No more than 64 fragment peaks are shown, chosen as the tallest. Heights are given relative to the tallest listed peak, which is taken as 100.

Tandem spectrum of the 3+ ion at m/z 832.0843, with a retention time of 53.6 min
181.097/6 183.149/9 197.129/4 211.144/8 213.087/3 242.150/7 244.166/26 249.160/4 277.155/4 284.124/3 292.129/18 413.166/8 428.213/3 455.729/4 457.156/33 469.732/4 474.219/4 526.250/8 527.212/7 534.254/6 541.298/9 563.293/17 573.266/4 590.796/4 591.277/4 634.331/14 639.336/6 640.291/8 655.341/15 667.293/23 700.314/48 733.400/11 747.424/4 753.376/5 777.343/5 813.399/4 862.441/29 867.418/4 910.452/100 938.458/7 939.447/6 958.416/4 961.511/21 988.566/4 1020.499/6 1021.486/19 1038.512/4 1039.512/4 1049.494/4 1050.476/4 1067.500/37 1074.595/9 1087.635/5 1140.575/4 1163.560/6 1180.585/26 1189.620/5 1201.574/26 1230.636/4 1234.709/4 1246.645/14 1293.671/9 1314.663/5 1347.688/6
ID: IQN[Deamidated]AINPDAELIYQPLPEDDPK
Reliability: 95%
Precursor error: +1.4 ppm
From protein: UDP-glucuronate decarboxylase (rfbB, P74036)
Organism: Synechocystis sp.
Measured neutral mass: 2493.231 Da
Order not fixed by the main ion series: I1-Q2, N3-A4, P7-D8, P17-E18, P21-K22
What each peak is: 244.166 y2 | 474.219 y4 | 700.314 y6 | 813.399 y7 | 910.452 y8 | 455.729 y8++ | 1038.512 y9 | 1201.574 y10 | 1314.663 y11 | 242.150 b2 | 428.213 b4 | 541.298 b5 | 655.341 b6 | 867.418 b8 | 938.458 b9 | 1067.500 b10 | 1180.585 b11 | 1293.671 b12 | 1020.499 y9-H2O | 1021.486 y9-NH3 | 1049.494 b10-H2O | 1050.476 b10-NH3 | 1163.560 b11-NH3 | 1039.512 a10 | 183.149 int(PL-CO) | 211.144 int(PL) | 213.087 int(PD) | 249.160 int(IY-CO) | 277.155 int(IY) | 284.124 int(PDA) | 292.129 int(YQ) | 413.166 int(PDAE) | 457.156 int(PEDD) | 526.250 int(PDAEL) | 639.336 int(PDAELI) | 667.293 int(PLPEDD)

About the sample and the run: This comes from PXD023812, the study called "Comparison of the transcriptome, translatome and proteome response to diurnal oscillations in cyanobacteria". The sample material stems from Synechocystis sp. PCC 6803 substr. GT-I. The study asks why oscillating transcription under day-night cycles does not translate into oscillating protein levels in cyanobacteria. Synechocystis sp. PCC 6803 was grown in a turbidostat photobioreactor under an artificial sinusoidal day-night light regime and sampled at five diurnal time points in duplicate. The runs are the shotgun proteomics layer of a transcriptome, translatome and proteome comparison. Sample conditions: strain: PCC 6803 substrain GT-I; material: cells; medium: BG-11; setting: turbidostat photobioreactor, artificial day-night light regime, 7% CO2. The enzyme used for digestion was trypsin. Acquired on Q Exactive HF with HCD.